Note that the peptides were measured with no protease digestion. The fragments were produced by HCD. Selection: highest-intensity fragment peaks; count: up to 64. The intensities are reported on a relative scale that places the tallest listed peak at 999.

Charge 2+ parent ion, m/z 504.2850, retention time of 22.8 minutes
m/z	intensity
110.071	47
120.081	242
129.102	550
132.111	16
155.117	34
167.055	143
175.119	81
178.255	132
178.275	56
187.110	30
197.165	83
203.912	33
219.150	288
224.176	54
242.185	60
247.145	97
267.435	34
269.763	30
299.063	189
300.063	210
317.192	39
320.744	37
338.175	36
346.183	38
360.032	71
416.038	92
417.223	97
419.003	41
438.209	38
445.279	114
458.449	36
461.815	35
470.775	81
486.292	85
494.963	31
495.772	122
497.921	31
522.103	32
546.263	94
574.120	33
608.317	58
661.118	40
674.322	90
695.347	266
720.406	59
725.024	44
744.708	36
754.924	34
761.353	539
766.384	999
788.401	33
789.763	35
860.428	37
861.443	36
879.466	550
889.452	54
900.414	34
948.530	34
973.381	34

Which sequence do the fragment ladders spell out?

The neutral mass calculated from the precursor m/z 504.2850 and charge 2+ is 1006.555 Da.

The y-ion series, read from the C-terminus, with a start of 19.018 (water plus a proton):
y1 175.119: +156.101 = R
y3 317.192: +142.073 = possibly A + A
y5 608.317: +291.125 = a mass that would fit Q + Y
y6 695.347: +87.030 = S
y7 766.384: +71.037 = A
y8 879.466: +113.082 = L/I
Spacing between the final y ion and MH+: 128.10 = K

So far the sequence reads KLAS<291.125><142.073>R, with masses in place of the unread parts. Mass does not tell L from I, so L stands for either.

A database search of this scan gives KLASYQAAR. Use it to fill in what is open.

The gap of 291.125 is YQ, calculated 291.122.
The gap of 142.073 is AA, calculated 142.074.
The peptide's calculated mass is 1006.556 Da.

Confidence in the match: 99%
Explained peaks: 766.38 = y7, 879.47 = y8, 695.35 = y6, 495.77 = parent-NH3²⁺, 417.22 = b8²⁺, 175.12 = y1, 242.19 = b2, 608.32 = y5, 224.18 = b2-H2O, 317.19 = y3